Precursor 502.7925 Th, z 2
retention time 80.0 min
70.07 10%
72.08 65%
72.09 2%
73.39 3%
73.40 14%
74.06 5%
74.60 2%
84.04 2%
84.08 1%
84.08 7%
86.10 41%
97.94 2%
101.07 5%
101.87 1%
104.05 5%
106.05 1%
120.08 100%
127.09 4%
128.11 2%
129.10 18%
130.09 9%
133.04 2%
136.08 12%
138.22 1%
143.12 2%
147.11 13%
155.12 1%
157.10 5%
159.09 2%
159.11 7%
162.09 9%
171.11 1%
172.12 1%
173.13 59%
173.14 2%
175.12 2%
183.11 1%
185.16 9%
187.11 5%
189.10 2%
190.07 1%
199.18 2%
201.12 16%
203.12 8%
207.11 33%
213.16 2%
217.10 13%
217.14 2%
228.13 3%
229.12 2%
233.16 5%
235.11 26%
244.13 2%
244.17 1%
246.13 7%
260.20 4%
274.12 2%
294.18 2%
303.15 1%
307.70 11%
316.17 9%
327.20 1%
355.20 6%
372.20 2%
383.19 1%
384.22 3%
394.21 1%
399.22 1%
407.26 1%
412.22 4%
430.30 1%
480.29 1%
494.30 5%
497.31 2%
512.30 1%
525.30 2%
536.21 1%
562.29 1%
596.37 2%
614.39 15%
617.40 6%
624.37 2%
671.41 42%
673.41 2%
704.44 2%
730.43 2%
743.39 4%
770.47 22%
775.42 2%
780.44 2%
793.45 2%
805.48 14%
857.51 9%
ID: FSVGPSGLIK 99%
Modified residues: none; Monoisotopic mass: 1003.5702 Da; Explained intensity: 63%; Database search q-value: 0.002; Protein match: Vitellogenin (NEMVEDRAFT_v1g205229, A7S177); Peptide ends: one end was not made by the enzyme; Order not fixed by the main ion series: P5-S6, G7-L8
Assigned peaks:
70.07	imm P
72.08	imm V
84.08	imm K-17
86.10	imm L/I
120.08	imm F
129.10	y1-18
130.09	y1-17
143.12	internal-GL-28
147.11	y1
157.10	internal-VG
159.11	internal-SV-28
171.11	internal-GL
187.11	internal-SV
207.11	a2
217.10	b2-18
235.11	b2
244.13	internal-SVG
260.20	y2
307.70	y6^2+
316.17	b3-18
327.20	y7-18^2+
355.20	internal-PSGL
430.30	y4
596.37	y6-18
614.39	y6
671.41	y7
770.47	y8
857.51	y9

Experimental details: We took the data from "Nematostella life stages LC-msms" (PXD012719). Origin (species): Nematostella vectensis. Proteins were subjected to digestion with trypsin. Precursors were fragmented using HCD; instrument: Q Exactive.